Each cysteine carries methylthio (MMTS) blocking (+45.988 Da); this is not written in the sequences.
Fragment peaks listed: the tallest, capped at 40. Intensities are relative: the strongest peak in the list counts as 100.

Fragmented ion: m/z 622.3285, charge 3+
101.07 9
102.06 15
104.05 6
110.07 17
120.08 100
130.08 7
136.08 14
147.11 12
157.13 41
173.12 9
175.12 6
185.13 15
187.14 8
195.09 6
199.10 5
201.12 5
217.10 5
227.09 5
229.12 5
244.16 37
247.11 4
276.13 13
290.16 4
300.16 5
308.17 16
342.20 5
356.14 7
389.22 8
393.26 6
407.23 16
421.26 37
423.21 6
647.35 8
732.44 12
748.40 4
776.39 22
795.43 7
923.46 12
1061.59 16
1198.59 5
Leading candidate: HGLIPEEFFQFLYPK 99%
Modifications: none | Elemental formula: C93H129N19O22 | Calculated mass: 1863.9560 Da | Explained intensity: 69% | From protein: ATP synthase subunit b (ATP5PB, A0A8V1A4N7) | Observed mass: 1863.964 Da | Order taken from the database: H1-G2, P5-E6, F11-L12
Peak annotations: 101.07 = Imm-Q, 102.06 = Imm-E, 110.07 = Imm-H, 120.08 = Imm-F, 136.08 = Imm-Y, 147.11 = y1, 195.09 = b2, 244.16 = y2, 276.13 = internal-FQ, 290.16 = b3-H2O, 308.17 = b3, 356.14 = internal-PEE, 389.22 = y3-H2O, 393.26 = a4, 407.23 = y3, 421.26 = b4, 647.35 = b6, 748.40 = a7, 776.39 = b7, 795.43 = y6, 923.46 = b8, 1198.59 = b10

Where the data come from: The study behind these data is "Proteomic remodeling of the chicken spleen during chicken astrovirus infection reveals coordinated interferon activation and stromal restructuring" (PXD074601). In terms of species, the sample is from Gallus gallus. Sample conditions: strain: specific-pathogen-free White Leghorn; material: spleen; time: 4 days post-infection. Proteolysis was carried out with trypsin. The instrument was Q Exactive.